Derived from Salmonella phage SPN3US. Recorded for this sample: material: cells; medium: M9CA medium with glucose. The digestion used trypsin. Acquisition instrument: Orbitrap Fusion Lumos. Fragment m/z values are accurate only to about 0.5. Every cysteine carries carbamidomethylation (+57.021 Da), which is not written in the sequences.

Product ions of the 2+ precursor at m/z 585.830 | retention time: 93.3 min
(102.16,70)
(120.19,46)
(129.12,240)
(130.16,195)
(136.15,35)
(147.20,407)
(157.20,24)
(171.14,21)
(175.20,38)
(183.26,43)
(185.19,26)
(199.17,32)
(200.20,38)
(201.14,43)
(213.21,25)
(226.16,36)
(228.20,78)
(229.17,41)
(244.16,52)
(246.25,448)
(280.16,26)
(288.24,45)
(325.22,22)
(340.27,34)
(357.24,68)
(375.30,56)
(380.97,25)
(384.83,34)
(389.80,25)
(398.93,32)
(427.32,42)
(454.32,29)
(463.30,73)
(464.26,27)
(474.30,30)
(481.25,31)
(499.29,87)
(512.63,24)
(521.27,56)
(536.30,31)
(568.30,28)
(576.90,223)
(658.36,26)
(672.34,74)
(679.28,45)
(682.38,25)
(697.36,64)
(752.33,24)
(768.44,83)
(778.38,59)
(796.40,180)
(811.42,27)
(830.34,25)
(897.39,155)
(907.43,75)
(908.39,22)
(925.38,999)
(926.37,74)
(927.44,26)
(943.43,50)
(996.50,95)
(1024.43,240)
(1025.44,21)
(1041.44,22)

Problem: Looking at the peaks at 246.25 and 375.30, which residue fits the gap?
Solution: Gap: 129.05 | Match: glutamate (E) | Residue mass: 129.04

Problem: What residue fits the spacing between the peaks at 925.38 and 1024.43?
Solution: The spacing of 99.05 matches valine (V), whose residue mass is 99.07.

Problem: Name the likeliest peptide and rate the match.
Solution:
- ENVRPTVEVK - very high, 99%

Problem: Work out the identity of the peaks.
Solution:
- 925.38: b8
- 246.25: y2
- 147.20: y1
- 1024.43: b9
- 129.12: y1-H2O
- 576.90: parent-H2O++
- 796.40: b7
- 897.39: a8
- 996.50: a9
- 499.29: b4
- 768.44: a7
- 228.20: y2-H2O
- 907.43: b8-H2O
- 672.34: y6
- 926.37: b8 iso1
- 102.16: a1
- 357.24: y3-H2O
- 697.36: b6
- 778.38: b7-H2O
- 375.30: y3
- 244.16: b2
- 679.28: b6-H2O
- 226.16: b2-H2O
- 481.25: b4-H2O
- 474.30: y4
- 811.42: y7-NH3
- 325.22: b3-H2O
- 1025.44: b9 iso1

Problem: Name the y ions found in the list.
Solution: y1, y2, y3, y4 and y6.

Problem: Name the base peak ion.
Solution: m/z 925.38 corresponds to b8, i.e. the first 8 residues (ENVRPTVE), charge 1+.

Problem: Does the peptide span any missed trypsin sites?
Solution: Missed cleavages: none.